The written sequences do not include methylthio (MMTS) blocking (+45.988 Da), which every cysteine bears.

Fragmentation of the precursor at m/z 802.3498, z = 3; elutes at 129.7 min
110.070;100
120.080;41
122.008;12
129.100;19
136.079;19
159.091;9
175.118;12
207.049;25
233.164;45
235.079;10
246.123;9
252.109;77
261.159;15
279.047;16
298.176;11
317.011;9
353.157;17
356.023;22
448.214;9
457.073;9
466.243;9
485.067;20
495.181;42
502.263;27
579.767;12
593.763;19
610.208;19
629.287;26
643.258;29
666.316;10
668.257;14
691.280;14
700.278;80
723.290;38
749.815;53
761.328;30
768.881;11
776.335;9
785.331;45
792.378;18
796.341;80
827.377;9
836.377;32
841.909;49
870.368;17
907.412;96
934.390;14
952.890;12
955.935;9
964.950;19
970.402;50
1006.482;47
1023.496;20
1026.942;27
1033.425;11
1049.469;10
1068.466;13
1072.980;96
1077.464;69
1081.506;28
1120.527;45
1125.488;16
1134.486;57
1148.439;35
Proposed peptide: HNTIAEAFCDHNVAIIDGNCR
Probability: 99%
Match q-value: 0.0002; Protein match: Sushi domain-containing protein (HPBE_LOCUS9434, A0A183FPB0); Species: Heligmosomoides polygyrus; Peptide ends: one end was not made by the enzyme; Stretches of unproven order: A5-E6, A7-C9, G18-C20
Marked peaks: 110.070: Imm-H, 120.080: Imm-F, 175.118: y1, 235.079: b2-NH3, 252.109: b2, 353.157: b3, 466.243: b4, 495.181: y4, 610.208: y5, 643.258: b11^2, 666.316: b6, 691.280: b12-H2O^2, 700.278: b12^2, 723.290: y6, 749.815: b13^2, 776.335: b14-H2O^2, 785.331: b14^2, 796.341: p-H2O^3, 836.377: y7, 870.368: y15^2, 907.412: y8, 955.935: b17^2, 970.402: y17^2, 1006.482: y9, 1026.942: y18^2, 1033.425: b9, 1068.466: y19-H2O^2, 1077.464: y19^2, 1120.527: y10, 1125.488: y20-H2O^2, 1134.486: y20^2, 1148.439: b10

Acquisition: The analysed material came from Heligmosomoides polygyrus bakeri. L4 larvae collected 6 days post infection, cultured in vitro by sex; excretory-secretory proteins trypsin digested; LC-MS/MS on LTQ Orbitrap Elite (HCD); Mascot search against NCBInr Nematoda. The protein sample was treated with trypsin for digestion. Acquisition instrument: LTQ Orbitrap Elite.